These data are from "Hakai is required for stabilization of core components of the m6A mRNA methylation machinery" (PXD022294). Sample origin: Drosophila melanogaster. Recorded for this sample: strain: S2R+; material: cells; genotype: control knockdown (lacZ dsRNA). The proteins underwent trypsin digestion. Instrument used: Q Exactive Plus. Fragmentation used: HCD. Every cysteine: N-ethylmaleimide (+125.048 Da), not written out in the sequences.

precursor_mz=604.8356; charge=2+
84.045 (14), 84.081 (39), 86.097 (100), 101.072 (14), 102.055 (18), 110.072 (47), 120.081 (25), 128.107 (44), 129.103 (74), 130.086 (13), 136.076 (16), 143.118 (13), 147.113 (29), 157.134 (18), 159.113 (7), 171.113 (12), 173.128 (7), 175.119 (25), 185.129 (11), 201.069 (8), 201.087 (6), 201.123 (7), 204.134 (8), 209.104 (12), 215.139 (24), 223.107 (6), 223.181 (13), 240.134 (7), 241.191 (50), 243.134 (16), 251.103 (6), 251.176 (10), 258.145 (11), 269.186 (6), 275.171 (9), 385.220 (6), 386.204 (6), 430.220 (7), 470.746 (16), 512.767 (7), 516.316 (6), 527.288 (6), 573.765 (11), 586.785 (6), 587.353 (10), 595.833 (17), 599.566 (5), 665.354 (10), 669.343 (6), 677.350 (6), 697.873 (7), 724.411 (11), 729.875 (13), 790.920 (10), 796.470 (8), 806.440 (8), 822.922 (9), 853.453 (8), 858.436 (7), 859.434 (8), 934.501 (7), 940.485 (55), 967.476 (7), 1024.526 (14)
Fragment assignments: 147.113: y1 +K, 275.171: y2 +Q, 516.316: y4 +IQ, 587.353: y5 +A, 724.411: y6 +H, 853.453: y7 +E, 940.485: y8 +S, 470.746: y8(2+), 527.288: y9(2+) +I, 269.186: b2 +[Acetyl]-LI, 806.440: b7, 934.501: b8 +Q, 129.103: y1-H2O, 130.086: y1-NH3, 258.145: y2-NH3, 385.220: y3-H2O, 386.204: y3-NH3, 251.176: b2-H2O, 128.107: a1, 241.191: a2, 595.833: prec-H2O(2+), 157.134: internal-AI-CO, 173.128: internal-IS-CO, 185.129: internal-AI, 201.123: internal-IS, 209.104: internal-HA, 84.045: Imm-E-H2O, 84.081: Imm-K-NH3, 86.097: Imm-L/I, 101.072: Imm-Q, 102.055: Imm-E, 110.072: Imm-H
First choice: [Acetyl]-LISEHAIQQK
Confidence: more likely than not, 80%
Neutral mass: 1207.657 Da